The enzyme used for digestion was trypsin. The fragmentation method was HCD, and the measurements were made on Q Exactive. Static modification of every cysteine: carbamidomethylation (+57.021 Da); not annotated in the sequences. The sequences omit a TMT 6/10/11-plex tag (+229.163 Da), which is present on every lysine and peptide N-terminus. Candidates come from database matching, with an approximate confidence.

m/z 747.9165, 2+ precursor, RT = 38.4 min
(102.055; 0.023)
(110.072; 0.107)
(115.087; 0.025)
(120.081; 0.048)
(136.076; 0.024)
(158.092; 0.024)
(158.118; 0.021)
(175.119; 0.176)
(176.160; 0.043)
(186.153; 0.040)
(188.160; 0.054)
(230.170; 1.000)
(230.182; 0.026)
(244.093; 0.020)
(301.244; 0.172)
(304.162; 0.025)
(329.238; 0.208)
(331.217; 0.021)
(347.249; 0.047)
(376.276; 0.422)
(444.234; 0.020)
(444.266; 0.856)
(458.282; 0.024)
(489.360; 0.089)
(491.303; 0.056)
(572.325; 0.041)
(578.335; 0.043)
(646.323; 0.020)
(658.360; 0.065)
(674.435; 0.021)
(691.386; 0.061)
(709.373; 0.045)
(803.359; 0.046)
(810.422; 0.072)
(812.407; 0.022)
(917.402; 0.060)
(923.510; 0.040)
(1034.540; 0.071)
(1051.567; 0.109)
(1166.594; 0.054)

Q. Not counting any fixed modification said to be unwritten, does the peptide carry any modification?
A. Yes, as follows: deamidation on N2.

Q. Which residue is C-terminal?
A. Lysine (K).

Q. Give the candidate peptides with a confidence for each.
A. VN[Deamidated]QITMSDK (confidence 99%)

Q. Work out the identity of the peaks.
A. 376.28 y1 | 491.30 y2 | 578.34 y3 | 709.37 y4 | 810.42 y5 | 923.51 y6 | 1051.57 y7 | 1166.59 y8 | 329.24 b1 | 444.27 b2 | 572.33 b3 | 1034.54 y7-NH3 | 301.24 a1 | 244.09 internal N[Deamidated]Q | 230.17 tag ion